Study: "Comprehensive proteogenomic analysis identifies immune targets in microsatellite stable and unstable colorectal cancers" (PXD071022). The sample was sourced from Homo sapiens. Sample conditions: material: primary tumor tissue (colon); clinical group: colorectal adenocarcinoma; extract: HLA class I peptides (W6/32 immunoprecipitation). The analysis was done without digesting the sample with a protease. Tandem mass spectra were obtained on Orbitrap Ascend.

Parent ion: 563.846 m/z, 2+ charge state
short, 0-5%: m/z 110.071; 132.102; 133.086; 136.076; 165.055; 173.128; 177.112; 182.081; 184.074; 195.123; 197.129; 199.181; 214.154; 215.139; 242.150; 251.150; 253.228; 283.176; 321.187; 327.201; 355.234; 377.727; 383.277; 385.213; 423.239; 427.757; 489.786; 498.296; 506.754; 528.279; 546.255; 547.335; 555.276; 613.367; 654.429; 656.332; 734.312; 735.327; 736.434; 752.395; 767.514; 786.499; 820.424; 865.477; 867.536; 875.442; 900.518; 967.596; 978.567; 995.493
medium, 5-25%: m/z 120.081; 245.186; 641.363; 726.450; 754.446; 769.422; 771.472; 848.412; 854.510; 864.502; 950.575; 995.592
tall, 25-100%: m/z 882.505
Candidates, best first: {"LLREELQLL": "99%"}
Chemical formula: C51H91N13O15
Monoisotopic mass: 1125.6758 Da
Explained intensity: 69%
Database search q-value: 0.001
Measured neutral mass: 1125.677 Da
Peak annotations: y1 = 132.102, a2 = 199.181, LQ-CO internal = 214.154, LQ internal = 242.150, y2 = 245.186, b5^2 = 321.187, y3-H2O = 355.234, b6^2 = 377.727, b3 = 383.277, b8-NH3^2 = 489.786, b8^2 = 498.296, LREE internal = 528.279, a5 = 613.367, b5 = 641.363, a6 = 726.450, b6-H2O = 736.434, b6 = 754.446, a7 = 854.510, b7-H2O = 864.502, b7-NH3 = 865.477, b7 = 882.505, y7 = 900.518, a8 = 967.596, b8-NH3 = 978.567, b8 = 995.592